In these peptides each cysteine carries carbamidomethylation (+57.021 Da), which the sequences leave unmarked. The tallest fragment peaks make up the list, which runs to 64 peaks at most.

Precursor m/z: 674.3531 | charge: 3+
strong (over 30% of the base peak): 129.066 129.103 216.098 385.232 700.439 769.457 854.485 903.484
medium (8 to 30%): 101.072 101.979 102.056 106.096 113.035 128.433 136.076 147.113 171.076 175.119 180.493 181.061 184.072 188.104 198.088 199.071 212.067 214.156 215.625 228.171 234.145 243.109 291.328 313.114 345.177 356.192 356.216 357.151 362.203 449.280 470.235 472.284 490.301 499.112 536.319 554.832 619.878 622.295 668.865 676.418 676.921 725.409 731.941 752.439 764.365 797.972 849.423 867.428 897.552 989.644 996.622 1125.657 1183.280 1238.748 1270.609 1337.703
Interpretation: TNNNQILEVKS[Phospho]PIKQSK (very high)
Modifications: phosphorylation on S11
Bonds covered: 9 of 16
Protein match: Protein AF-9 (MLLT3, P42568)
Residues: 473-489
Neutral mass: 2020.037 Da
Identified fragments: 147.113: y1 | 234.145: y2 | 362.203: y3 | 490.301: y4 | 700.439: y6 | 867.428: y7 | 668.865: y11++ | 725.409: y12++ | 903.484: y15++ | 216.098: b2 | 129.103: y1-H2O | 345.177: y3-NH3 | 472.284: y4-H2O | 769.457: y7-H3PO4 | 849.423: y7-H2O | 385.232: y7-H3PO4++ | 897.552: y8-H3PO4 | 449.280: y8-H3PO4++ | 996.622: y9-H3PO4 | 1125.657: y10-H3PO4 | 1238.748: y11-H3PO4 | 619.878: y11-H3PO4++ | 676.418: y12-H3PO4++ | 854.485: y15-H3PO4++ | 198.088: b2-H2O | 199.071: b2-NH3 | 313.114: b3-NH3 | 188.104: a2 | 228.171: int(VK) | 243.109: int(NQ) | 356.192: int(NQI) | 356.216: int(ILE) | 357.151: int(NNQ) | 470.235: int(NNQI) | 101.072: imm(Q) | 102.056: imm(E) | 676.921: y12-H3PO4++ M+1

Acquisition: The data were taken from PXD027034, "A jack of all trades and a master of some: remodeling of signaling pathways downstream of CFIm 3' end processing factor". Organism: Homo sapiens. Conditions of this sample: material: cultured cells (cell line). Which instrument? Q Exactive HF.